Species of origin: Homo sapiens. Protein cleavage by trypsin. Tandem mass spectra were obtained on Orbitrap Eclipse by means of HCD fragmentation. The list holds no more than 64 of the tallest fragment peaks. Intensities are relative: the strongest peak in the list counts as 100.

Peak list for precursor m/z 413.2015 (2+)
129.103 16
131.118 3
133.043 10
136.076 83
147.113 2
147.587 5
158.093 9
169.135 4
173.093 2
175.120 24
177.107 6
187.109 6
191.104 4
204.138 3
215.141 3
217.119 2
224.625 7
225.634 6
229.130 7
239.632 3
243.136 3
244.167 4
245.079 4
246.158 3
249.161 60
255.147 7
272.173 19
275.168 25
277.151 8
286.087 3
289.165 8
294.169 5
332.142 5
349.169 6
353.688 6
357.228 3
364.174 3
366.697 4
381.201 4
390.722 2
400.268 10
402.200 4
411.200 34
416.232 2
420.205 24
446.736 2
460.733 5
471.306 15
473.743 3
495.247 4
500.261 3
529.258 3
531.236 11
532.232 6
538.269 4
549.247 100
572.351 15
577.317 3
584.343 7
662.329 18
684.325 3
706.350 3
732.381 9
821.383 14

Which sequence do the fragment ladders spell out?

The precursor ion at m/z 413.2015 carries charge 2+, so its neutral mass is 824.388 Da.

We read the y series from the C-terminus, starting from water plus a proton (19.018):
y1 175.120: +156.102 = R
y2 246.158: +71.038 = A
y3 349.169: +103.011 = C
y4 420.205: +71.036 = A
y5 549.247: +129.042 = E
y6 662.329: +113.082 = L/I
Last y ion to MH+: 163.07 = Y

The spectrum matches YIEACAR, whose calculated mass is 824.385 Da. Caveat: nothing in these steps tells L from I.

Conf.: very high, 99%
Fragment assignments: 136.08 (immonium Y), 158.09 (y1-NH3), 175.12 (y1), 215.14 (internal IE-CO), 229.13 (y2-NH3), 243.14 (internal IE), 246.16 (y2), 249.16 (a2), 277.15 (b2), 332.14 (y3-NH3), 349.17 (y3), 420.21 (y4), 531.24 (y5-H2O), 549.25 (y5), 662.33 (y6)